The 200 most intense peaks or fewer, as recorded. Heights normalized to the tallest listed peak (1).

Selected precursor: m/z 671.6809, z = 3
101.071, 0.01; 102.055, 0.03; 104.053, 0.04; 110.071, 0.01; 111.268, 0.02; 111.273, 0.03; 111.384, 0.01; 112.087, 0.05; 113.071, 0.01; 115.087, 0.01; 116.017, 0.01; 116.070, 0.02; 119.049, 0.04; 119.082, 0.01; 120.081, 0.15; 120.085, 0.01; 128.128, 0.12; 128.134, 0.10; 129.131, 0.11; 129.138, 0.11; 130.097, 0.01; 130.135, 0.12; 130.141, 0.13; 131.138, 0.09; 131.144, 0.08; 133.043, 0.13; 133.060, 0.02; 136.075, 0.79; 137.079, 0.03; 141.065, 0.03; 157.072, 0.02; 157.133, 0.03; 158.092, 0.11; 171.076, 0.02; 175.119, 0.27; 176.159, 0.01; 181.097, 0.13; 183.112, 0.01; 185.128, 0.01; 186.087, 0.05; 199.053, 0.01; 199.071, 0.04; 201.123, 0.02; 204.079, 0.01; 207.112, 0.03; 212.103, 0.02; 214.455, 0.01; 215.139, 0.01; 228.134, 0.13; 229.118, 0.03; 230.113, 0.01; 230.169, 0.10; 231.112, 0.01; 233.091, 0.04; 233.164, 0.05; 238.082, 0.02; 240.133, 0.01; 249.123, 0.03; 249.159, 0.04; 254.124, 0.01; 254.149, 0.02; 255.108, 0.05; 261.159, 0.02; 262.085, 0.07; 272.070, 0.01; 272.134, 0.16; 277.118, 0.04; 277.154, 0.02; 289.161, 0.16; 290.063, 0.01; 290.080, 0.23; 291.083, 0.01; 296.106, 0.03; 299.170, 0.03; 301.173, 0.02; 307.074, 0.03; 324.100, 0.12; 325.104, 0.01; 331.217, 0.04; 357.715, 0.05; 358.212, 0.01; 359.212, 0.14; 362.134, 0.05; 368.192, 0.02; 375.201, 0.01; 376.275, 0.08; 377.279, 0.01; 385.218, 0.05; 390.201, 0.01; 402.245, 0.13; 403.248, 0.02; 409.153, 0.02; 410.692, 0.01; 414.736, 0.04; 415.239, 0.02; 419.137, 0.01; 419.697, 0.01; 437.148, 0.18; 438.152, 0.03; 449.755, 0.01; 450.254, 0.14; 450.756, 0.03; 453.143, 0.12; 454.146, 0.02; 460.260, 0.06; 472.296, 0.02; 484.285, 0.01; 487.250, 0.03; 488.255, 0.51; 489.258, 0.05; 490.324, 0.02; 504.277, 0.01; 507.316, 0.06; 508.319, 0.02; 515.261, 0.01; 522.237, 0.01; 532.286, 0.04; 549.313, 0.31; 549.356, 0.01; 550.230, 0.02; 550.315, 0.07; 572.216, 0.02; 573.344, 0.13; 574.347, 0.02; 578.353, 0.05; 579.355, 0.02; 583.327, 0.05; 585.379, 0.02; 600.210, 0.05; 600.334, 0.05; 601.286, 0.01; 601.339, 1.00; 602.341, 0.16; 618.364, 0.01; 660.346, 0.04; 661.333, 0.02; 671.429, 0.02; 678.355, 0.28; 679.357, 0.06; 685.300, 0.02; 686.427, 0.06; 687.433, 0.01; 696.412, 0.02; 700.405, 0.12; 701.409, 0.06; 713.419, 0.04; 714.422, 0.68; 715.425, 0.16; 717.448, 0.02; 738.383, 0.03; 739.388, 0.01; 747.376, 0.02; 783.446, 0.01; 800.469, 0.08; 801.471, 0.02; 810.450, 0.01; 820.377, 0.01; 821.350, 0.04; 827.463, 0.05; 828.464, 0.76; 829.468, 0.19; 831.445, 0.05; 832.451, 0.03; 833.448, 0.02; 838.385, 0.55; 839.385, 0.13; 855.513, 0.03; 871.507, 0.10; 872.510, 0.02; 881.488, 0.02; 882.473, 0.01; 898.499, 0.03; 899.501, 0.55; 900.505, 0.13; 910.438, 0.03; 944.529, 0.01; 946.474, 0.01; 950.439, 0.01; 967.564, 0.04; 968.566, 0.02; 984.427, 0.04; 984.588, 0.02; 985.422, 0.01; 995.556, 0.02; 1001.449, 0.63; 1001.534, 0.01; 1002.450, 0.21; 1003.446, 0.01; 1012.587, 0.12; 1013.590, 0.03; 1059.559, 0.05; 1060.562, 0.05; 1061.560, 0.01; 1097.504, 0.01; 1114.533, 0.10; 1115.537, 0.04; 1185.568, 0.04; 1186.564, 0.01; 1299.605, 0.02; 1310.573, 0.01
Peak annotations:
* 175.119 = y1
* 289.161 = y2
* 402.245 = y3
* 549.313 = y4
* 678.355 = y5
* 838.385 = y6
* 419.697 = y6(2+)
* 1001.449 = y7
* 1114.533 = y8
* 1185.568 = y9
* 1299.605 = y10
* 359.212 = b1
* 488.255 = b2
* 601.339 = b3
* 714.422 = b4
* 828.464 = b5
* 899.501 = b6
* 1012.587 = b7
* 158.092 = y1-17
* 272.134 = y2-17
* 385.218 = y3-17
* 532.286 = y4-17
* 660.346 = y5-18
* 661.333 = y5-17
* 820.377 = y6-18
* 410.692 = y6-18(2+)
* 984.427 = y7-17
* 1097.504 = y8-17
* 583.327 = b3-18
* 696.412 = b4-18
* 810.450 = b5-18
* 881.488 = b6-18
* 882.473 = b6-17
* 995.556 = b7-17
* 331.217 = a1
* 460.260 = a2
* 573.344 = a3
* 686.427 = a4
* 800.469 = a5
* 871.507 = a6
* 984.588 = a7
* 157.133 = internal AL-28
* 185.128 = internal AL
* 186.087 = internal NA
* 228.134 = internal LN
* 233.164 = internal FI-28
* 249.123 = internal EF-28
* 249.159 = internal LY-28
* 261.159 = internal FI
* 262.085 = internal C(cam)E-28
* 272.070 = internal C(cam)E-18
* 277.118 = internal EF
* 277.154 = internal LY
* 290.080 = internal C(cam)E
* 296.106 = internal YC(cam)-28
* 299.170 = internal LNA
* 324.100 = internal YC(cam)
* 375.201 = internal FIN
* 390.201 = internal EFI
* 419.137 = internal C(cam)EF-18
* 437.148 = internal C(cam)EF
* 453.143 = internal YC(cam)E
* 550.230 = internal C(cam)EFI
* 600.210 = internal YC(cam)EF
* 102.055 = E immonium
* 112.087 = R-17 immonium
* 120.081 = F immonium
* 133.043 = C(cam) immonium
* 136.075 = Y immonium
* 230.169 = cleaved tag
* 128.128 = reporter
* 128.134 = reporter
* 129.131 = reporter
* 129.138 = reporter
* 130.135 = reporter
* 130.141 = reporter
* 131.138 = reporter
* 131.144 = reporter
* 137.079 = Y immonium+i
* 291.083 = internal C(cam)E+i
* 325.104 = internal YC(cam)+i
* 403.248 = y3+i
* 438.152 = internal C(cam)EF+i
* 454.146 = internal YC(cam)E+i
* 489.258 = b2+i
* 550.315 = y4+i
* 574.347 = a3+i
* 602.341 = b3+i
* 679.357 = y5+i
* 687.433 = a4+i
* 715.425 = b4+i
* 801.471 = a5+i
* 829.468 = b5+i
* 839.385 = y6+i
* 872.510 = a6+i
* 900.505 = b6+i
* 985.422 = y7-17+i
* 1002.450 = y7+i
* 1003.446 = y7+2i
* 1013.590 = b7+i
* 1115.537 = y8+i
* 1186.564 = y9+i
Proposed peptide: (tmt)-EELLNALYC(cam)EFINR
How sure: 99%
Modified residues: a TMT 6/10/11-plex tag on the N-terminus and carbamidomethylation on C9
Elemental formula: C87[13C]4H142N21[15N]O27S
Monoisotopic mass: 2012.0240 Da
Protein: Transcription elongation factor SPT6 (SUPT6H, Q7KZ85)
Protein's organism: Homo sapiens
Neutral mass: 2012.021 Da
Order not fixed by the main ion series: none

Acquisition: Sample organism: Homo sapiens. The sample: strain: A549; material: cells; time: 3 days after transfection; medium: DMEM with 10% fetal calf serum; mixed conditions: siControl and siKMT9alpha knock-down, 4 replicates each. The sample was digested using trypsin. Instrument and fragmentation method: Q Exactive, HCD.